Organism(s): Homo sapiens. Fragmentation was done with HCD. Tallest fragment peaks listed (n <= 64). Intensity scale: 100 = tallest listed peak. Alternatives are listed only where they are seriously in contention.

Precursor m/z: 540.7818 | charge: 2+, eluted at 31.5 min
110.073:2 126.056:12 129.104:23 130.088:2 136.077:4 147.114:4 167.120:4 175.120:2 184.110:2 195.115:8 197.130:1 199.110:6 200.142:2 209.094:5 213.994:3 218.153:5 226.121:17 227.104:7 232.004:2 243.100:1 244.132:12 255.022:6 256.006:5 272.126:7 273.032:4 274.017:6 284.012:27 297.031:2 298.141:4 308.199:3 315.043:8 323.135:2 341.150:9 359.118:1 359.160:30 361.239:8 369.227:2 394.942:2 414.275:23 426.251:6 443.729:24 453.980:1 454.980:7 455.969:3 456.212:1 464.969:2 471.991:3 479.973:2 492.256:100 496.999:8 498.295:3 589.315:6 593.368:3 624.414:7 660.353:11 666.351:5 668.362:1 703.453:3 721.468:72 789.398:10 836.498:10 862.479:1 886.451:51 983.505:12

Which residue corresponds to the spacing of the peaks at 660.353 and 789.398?
Peak-to-peak difference 129.045; matches glutamate (E), residue mass 129.043.

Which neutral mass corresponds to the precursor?
1079.549 Da, found by subtracting 1.00728 from the m/z and multiplying the difference by 2.

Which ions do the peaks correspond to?
492.26 y9 2+, 886.45 y8, 443.73 y8 2+, 983.51 y9, 660.35 y6, 789.40 y7, 195.12 b2, 426.25 y4, 589.32 y5, 167.12 a2, 136.08 Imm-Y, 298.14 internal PEA, 175.12 y1, 369.23 y3

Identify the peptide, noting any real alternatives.
PPPEAYGPPR (99%)

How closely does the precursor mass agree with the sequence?
The theoretical value, m/z 540.7773, yields a relative error of +8.4 ppm.

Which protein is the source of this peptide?
Lysyl oxidase homolog 1 (LOXL1, Q08397), residues 316 to 325.

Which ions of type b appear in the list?
b2.

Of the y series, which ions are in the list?
y1, y3, y4, y5, y6, y7, y8 and y9.